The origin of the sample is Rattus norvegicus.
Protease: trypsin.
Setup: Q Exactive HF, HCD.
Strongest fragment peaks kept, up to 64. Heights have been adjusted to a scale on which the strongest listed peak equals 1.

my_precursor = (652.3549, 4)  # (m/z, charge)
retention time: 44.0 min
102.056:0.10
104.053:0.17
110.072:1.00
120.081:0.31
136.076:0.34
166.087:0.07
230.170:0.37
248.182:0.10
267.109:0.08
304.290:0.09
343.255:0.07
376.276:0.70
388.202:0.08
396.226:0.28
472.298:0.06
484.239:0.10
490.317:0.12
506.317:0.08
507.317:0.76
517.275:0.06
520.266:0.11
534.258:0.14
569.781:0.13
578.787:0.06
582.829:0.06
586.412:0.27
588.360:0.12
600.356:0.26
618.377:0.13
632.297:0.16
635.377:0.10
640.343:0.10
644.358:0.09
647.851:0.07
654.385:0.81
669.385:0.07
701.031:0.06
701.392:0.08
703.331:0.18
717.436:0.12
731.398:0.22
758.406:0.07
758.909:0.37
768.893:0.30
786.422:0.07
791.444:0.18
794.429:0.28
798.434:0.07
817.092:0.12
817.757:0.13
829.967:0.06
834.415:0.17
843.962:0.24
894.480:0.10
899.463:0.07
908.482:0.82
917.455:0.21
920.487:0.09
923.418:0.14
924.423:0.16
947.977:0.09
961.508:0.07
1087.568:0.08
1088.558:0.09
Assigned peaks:
Imm-E 102.056
Imm-M 104.053
Imm-H 110.072
Imm-F 120.081
whole tag 230.170
int. EH 267.109
b1 343.255
y1 376.276
y4^2 396.226
b2 472.298
y2 507.317
b3 600.356
precursor-18^4 647.851
y3 654.385
b8^2 701.392
b4 731.398
b9^2 758.909
int. PSK(+229.16)ED 786.422
y4 791.444
b10^2 794.429
b11^2 843.962
b12^2 908.482
y5 920.487
Candidate peptides:
1. (+229.16)-LEQMPSK(+229.16)EDAVEHFMK(+229.16), high
PTMs: a TMT 6/10/11-plex tag on the N-terminus, a TMT 6/10/11-plex tag on K7 and a TMT 6/10/11-plex tag on K16; Theoretical neutral mass: 2605.3853 Da; Intensity explained: 60%; Backbone bonds with an ion: 12 of 15; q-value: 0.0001; From protein: Poly [ADP-ribose] polymerase 1 (Parp1, P27008); Taxon: Rattus norvegicus; Measured neutral mass: 2605.390 Da; Stretches of unproven order: P5-E8